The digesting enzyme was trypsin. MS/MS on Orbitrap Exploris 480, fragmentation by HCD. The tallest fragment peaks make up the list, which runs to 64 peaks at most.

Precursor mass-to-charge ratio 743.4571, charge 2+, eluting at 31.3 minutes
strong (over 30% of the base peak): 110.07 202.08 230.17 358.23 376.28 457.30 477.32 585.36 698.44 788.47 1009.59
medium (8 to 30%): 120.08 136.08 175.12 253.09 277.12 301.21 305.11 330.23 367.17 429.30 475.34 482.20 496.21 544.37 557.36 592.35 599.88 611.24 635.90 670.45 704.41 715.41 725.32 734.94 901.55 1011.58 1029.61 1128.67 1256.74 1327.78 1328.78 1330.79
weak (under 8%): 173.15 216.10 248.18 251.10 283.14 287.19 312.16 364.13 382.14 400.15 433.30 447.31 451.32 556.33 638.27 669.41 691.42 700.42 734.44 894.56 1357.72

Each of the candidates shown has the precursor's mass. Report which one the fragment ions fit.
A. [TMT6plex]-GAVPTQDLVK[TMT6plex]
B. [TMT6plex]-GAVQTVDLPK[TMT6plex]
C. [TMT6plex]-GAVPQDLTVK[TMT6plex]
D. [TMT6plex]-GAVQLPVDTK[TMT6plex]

D, namely [TMT6plex]-GAVQLPVDTK[TMT6plex]. Looking at matched b and y ions, we get 8 for A, 8 for B, 8 for C and 14 for D.

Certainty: 0.99
Fragment matches: 376.28 y(1), 477.32 y(2), 592.35 y(3), 691.42 y(4), 788.47 y(5), 901.55 y(6), 1029.61 y(7), 287.19 b(1), 358.23 b(2), 457.30 b(3), 585.36 b(4), 698.44 b(5), 894.56 b(7), 1009.59 b(8), 556.33 y(8)-NH3 2+, 330.23 a(2), 429.30 a(3), 557.36 a(4), 670.45 a(5), 734.94 prec-NH3 2+, 312.16 int PVD, 230.17 whole tag